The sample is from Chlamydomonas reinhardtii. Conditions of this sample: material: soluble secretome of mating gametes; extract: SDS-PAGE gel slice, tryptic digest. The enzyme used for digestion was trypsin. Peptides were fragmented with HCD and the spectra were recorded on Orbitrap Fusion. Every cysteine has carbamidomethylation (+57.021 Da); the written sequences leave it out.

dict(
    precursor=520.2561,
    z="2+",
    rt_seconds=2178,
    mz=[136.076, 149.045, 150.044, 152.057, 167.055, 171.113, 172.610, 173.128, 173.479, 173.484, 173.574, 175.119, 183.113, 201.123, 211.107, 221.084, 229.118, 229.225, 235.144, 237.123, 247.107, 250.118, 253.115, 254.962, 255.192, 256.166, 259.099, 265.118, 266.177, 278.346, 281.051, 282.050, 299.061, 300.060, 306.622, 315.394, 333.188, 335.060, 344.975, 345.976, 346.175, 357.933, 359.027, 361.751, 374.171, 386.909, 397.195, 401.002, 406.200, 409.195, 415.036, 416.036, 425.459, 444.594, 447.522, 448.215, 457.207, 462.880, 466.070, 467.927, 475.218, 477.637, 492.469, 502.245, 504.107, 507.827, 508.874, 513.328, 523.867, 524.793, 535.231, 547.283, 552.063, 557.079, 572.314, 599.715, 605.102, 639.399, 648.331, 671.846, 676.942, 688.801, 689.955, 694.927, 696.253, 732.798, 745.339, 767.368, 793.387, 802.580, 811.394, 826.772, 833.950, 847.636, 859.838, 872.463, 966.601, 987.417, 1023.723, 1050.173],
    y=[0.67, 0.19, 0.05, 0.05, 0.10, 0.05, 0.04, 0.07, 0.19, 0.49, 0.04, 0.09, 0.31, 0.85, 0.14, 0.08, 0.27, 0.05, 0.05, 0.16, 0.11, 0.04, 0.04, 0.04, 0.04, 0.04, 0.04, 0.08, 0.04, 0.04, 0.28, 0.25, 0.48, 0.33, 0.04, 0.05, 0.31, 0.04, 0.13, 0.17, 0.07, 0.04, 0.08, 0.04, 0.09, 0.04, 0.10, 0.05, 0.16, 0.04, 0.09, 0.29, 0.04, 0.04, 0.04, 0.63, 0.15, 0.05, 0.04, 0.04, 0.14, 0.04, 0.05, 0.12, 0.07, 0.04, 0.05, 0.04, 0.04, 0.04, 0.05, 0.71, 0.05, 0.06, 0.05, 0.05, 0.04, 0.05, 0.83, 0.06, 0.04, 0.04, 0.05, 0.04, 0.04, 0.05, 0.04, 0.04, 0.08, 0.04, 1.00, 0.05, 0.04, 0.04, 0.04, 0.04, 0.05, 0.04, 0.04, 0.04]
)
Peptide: EVYTVDSAR (almost certain)
Mods: none
Monoisotopic mass: 1038.4982 Da
Precursor mass error: -0.5 ppm
Explained intensity: 49%
Backbone bonds with an ion: 6 of 8
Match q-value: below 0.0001
Fragment assignments:
175.119	y1
333.188	y3
448.215	y4
547.283	y5
648.331	y6
811.394	y7
406.200	y7²⁺
229.118	b2
793.387	y7-H2O
397.195	y7-H2O²⁺
211.107	b2-H2O
374.171	b3-H2O
475.218	b4-H2O
201.123	a2
237.123	int(YT-CO)
247.107	int(YT-H2O)
265.118	int(YT)
136.076	immonium Y